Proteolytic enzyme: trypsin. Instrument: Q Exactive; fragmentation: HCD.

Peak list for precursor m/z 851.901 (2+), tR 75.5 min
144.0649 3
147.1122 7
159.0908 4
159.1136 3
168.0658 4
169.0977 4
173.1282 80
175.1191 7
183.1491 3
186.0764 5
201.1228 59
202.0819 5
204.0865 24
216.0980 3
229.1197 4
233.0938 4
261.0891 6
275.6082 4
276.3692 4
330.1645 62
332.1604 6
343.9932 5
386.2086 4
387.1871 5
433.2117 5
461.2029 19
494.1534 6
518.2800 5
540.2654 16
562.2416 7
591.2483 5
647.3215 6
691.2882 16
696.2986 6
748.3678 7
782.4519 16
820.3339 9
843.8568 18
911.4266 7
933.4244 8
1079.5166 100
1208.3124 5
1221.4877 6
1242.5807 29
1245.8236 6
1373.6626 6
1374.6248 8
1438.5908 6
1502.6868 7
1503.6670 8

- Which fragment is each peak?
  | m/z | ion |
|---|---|
| 147.1122 | y1 +K |
| 518.2800 | y4 +EEL |
| 647.3215 | y5 +E |
| 748.3678 | y6 +T |
| 911.4266 | y7 +Y |
| 1079.5166 | y9 +PA |
| 540.2654 | y9 2+ |
| 1242.5807 | y10 +Y |
| 201.1228 | b2 +TV |
| 330.1645 | b3 +E |
| 461.2029 | b4 +M |
| 173.1282 | a2 |
| 433.2117 | a4 |
| 169.0977 | internal-PA |
| 233.0938 | internal-EM-CO |
| 261.0891 | internal-EM |
| 332.1604 | internal-YPA |
| 691.2882 | internal-PAYTEE |

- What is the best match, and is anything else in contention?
  * TVEMYPAYTEEELK (prob. 0.99)

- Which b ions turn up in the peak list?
  b2, b3 and b4.

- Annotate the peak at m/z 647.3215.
  m/z 647.3215 corresponds to y5, i.e. the last 5 residues (EEELK), charge 1+.

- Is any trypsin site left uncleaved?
  Missed sites: 0.